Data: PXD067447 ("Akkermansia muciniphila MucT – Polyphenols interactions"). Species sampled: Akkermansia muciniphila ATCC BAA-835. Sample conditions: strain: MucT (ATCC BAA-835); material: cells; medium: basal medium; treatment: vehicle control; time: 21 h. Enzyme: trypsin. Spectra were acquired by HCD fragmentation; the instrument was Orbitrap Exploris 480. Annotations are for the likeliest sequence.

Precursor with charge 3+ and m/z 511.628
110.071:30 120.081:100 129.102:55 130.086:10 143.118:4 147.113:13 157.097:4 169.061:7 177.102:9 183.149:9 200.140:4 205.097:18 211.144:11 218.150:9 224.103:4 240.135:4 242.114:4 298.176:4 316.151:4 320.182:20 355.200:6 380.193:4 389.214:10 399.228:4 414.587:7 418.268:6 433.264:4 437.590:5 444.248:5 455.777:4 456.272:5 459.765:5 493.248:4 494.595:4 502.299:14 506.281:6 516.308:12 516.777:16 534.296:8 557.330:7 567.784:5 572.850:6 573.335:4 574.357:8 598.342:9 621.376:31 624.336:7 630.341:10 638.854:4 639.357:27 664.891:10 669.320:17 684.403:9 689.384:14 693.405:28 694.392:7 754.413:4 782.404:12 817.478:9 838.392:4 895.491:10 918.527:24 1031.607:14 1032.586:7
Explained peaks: 120.081 Imm-F | 129.102 y(1)-H2O | 130.086 y(1)-NH3 | 147.113 y(1) | 157.097 GV internal | 177.102 a(2) | 183.149 PL-CO internal | 200.140 y(2)-H2O | 205.097 b(2) | 211.144 PL internal | 218.150 y(2) | 224.103 GSP-H2O internal | 242.114 GSP internal | 298.176 SPL internal | 355.200 GSPL internal | 414.587 y(12)^3 | 418.268 y(4) | 459.765 y(9)^2 | 516.308 y(10)^2 | 557.330 y(6)-NH3 | 572.850 y(11)^2 | 574.357 y(6) | 621.376 y(12)^2 | 664.891 y(13)^2 | 684.403 y(14)-H2O^2 | 689.384 y(7) | 693.405 y(14)^2 | 817.478 y(8) | 918.527 y(9) | 1031.607 y(10)
Best hit: FGSPLITKDGVTVAK
Certainty: 0.99
Calculated mass: 1531.8610 Da
Bond coverage: 12 of 14
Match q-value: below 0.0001
Source protein: Chaperonin GroEL (groEL, B2UKV8)
Observed mass: 1531.862 Da